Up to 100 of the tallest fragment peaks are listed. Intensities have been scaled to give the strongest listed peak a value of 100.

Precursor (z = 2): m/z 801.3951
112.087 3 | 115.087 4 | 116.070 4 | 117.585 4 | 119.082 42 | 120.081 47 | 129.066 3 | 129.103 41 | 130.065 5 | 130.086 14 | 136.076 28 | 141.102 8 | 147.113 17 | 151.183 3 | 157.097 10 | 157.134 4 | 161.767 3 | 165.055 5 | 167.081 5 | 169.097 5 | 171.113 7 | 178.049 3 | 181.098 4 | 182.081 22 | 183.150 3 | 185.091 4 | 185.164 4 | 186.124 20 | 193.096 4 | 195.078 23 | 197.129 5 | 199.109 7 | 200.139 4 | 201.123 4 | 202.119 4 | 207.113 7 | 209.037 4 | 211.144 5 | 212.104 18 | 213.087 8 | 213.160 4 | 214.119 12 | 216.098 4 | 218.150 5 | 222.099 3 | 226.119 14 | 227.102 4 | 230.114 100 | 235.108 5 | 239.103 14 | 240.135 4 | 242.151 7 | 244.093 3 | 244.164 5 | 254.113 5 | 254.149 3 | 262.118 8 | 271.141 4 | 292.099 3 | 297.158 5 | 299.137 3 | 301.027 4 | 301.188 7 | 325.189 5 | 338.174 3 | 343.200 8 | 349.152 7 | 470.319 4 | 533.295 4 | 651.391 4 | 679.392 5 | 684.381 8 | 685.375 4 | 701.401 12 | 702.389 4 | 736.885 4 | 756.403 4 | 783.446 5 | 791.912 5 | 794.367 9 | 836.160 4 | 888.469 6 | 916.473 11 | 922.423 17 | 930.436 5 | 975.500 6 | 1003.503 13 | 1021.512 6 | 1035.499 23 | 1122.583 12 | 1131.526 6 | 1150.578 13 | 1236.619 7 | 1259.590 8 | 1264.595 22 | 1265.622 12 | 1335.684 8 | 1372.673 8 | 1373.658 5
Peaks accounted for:
182.081,y1
239.103,y2
338.174,y3
1131.526,y10
1259.590,y11
1372.673,y12
230.114,b2
343.200,b3
684.381,b6
916.473,b8
1003.503,b9
1150.578,b10
1264.595,b11
212.104,b2-H2O
213.087,b2-NH3
325.189,b3-H2O
202.119,a2
888.469,a8
1122.583,a10
1236.619,a11
271.141,NVG internal
349.152,SFN internal
112.087,imm. R-NH3
120.081,imm. F
136.076,imm. Y
Possible sequences: {"TQIQGRTMSFNVGY": 0.99}
Modified residues: none | Formula: C69H108N20O22S | Calculated mass: 1600.7668 Da | Precursor mass error: +5.5 ppm | Matched intensity: 41% | Bond coverage: 10 of 13 | Precursor neutral mass: 1600.776 Da

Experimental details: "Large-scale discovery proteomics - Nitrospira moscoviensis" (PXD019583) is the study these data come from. organism=Nitrospira moscoviensis. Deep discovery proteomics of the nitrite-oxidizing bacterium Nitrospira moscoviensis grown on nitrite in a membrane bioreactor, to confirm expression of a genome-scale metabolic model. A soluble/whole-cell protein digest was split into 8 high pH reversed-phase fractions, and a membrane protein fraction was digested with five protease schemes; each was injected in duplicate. Recorded for this sample: strain: M-1; genome: NZ_CP011801.1; material: cells; medium: NOB mineral salts medium with nitrite; setting: membrane bioreactor, steady state; extract: membrane protein fraction (DDM solubilised). Digestion was done with trypsin. Spectrometer: Q Exactive.